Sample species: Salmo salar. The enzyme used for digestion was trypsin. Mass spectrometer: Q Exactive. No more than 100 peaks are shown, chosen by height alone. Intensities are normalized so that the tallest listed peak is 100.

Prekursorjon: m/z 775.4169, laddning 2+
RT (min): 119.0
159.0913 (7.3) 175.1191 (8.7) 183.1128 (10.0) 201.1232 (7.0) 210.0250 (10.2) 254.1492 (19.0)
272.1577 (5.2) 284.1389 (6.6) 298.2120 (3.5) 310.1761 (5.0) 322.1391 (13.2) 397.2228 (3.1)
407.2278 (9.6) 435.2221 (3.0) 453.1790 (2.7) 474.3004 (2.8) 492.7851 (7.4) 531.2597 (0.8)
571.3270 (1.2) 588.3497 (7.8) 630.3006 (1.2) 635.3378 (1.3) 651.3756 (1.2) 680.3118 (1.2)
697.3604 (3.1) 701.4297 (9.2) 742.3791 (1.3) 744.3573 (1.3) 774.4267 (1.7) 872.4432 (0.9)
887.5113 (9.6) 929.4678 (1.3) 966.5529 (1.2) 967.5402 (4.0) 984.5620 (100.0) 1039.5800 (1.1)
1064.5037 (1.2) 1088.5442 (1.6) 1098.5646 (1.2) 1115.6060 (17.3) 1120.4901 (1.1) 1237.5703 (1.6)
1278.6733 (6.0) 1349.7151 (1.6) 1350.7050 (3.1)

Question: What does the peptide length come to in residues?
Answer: It has 13 residues.

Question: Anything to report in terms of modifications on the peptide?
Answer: No, none.

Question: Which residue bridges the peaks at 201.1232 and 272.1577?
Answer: Observed difference: 71.0345. Matching residue: alanine (A). Residue mass: 71.0371.

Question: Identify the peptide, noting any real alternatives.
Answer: LSAYMPWINSVLR, probability 0.99

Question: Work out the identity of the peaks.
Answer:
* 175.1191 = y1 +R
* 474.3004 = y4 +SVL
* 588.3497 = y5 +N
* 701.4297 = y6 +I
* 887.5113 = y7 +W
* 984.5620 = y8 +P
* 492.7851 = y8^2
* 1115.6060 = y9 +M
* 1278.6733 = y10 +Y
* 1349.7151 = y11 +A
* 201.1232 = b2 +LS
* 272.1577 = b3 +A
* 435.2221 = b4 +Y
* 571.3270 = y5-NH3
* 966.5529 = y8-H2O
* 967.5402 = y8-NH3
* 1098.5646 = y9-NH3
* 183.1128 = b2-H2O
* 254.1492 = b3-H2O
* 407.2278 = a4
* 284.1389 = int PW
* 322.1391 = int SAY
* 397.2228 = int PWI
* 453.1790 = int SAYM
* 159.0913 = immonium W

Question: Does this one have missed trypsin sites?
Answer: The peptide contains none.

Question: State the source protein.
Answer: Haptoglobin (hp, A0A1S3PTD3), residues 282 to 294 (other genes whose proteins hold it: 1).